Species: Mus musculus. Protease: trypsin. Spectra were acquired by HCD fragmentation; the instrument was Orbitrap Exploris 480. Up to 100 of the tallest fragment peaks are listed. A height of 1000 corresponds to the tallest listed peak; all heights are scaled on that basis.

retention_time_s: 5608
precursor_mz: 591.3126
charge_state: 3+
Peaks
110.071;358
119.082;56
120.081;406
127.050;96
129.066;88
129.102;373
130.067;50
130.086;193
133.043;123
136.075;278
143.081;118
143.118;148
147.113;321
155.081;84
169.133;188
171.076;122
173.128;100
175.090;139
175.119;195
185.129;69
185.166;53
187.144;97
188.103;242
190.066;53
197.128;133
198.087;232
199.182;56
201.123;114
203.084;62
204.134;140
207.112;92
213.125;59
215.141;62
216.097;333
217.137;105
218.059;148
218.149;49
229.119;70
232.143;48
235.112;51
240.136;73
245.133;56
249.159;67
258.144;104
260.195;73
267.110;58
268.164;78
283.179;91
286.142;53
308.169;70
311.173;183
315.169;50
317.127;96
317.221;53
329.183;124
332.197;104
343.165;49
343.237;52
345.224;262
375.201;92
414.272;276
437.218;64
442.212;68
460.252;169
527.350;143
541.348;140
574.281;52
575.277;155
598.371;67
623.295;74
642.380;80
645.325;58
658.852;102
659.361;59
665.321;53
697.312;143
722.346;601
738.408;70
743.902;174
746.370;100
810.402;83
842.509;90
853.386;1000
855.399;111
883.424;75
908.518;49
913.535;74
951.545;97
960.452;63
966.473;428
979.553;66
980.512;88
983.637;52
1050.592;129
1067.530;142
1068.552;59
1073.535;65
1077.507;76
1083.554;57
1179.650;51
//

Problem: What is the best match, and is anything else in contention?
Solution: N(+0.98)GIGIHEHASIDLPGIK [secure, 98%]

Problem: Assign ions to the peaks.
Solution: 147.113: y1 +K | 260.195: y2 +I | 317.221: y3 +G | 414.272: y4 +P | 527.350: y5 +L | 642.380: y6 +D | 842.509: y8 +SI | 913.535: y9 +A | 1050.592: y10 +H | 1179.650: y11 +E | 658.852: y12^2+ +H | 743.902: y14^2+ +GI | 286.142: b3 +N(+0.98)GI | 343.165: b4 +G | 722.346: b7 +IHE | 623.295: b12^2+ | 129.102: y1-H2O | 130.086: y1-NH3 | 258.144: a3 | 315.169: a4 | 268.164: LPG internal | 308.169: GIH internal | 110.071: imm. H